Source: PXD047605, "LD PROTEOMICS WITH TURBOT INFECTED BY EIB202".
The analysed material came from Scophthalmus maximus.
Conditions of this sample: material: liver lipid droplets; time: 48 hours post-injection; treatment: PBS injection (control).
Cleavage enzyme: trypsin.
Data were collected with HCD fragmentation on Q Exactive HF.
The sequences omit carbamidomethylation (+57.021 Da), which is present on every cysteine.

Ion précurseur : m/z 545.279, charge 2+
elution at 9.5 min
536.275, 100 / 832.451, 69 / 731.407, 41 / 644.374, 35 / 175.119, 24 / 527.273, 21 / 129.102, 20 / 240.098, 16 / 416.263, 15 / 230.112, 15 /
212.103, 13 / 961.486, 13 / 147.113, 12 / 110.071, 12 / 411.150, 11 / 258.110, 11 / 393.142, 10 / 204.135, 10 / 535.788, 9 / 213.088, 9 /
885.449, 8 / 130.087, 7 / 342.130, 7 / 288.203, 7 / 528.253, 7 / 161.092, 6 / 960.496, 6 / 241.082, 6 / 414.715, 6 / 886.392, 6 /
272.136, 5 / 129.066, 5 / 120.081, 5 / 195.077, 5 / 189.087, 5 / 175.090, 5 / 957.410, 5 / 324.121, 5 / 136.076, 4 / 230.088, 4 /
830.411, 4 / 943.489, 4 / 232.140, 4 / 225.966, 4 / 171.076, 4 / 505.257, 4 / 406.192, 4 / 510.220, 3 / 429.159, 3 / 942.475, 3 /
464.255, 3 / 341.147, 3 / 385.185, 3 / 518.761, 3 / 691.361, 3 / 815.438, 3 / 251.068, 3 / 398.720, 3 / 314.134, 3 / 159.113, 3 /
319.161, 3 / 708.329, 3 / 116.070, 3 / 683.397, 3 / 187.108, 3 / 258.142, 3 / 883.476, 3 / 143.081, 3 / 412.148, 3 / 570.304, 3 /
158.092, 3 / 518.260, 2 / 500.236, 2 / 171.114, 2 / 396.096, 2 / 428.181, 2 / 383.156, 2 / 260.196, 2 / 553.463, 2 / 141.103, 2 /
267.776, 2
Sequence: QETSVEQLR
Posterior probability: 99%
Mods: none
Bond coverage: 7 of 8
Observed mass: 1088.543 Da
Order taken from the database: V5-E6
Peaks accounted for: y1+ (175.119), y2+ (288.203), y3+ (416.263), y5+ (644.374), y6+ (731.407), y7+ (832.451), y8+ (961.486), b2+ (258.110), y1-NH3+ (158.092), y7-NH3+ (815.438), y8-H2O+ (943.489), b2-H2O+ (240.098), b2-NH3+ (241.082), b3-H2O+ (341.147), b3-NH3+ (342.130), b4-H2O+ (428.181), b4-NH3+ (429.159), a2+ (230.112), precursor-H2O++ (536.275), int. SV-CO (159.113), int. TS-CO (161.092), int. TS-H2O (171.076), int. SV (187.108), int. TS (189.087)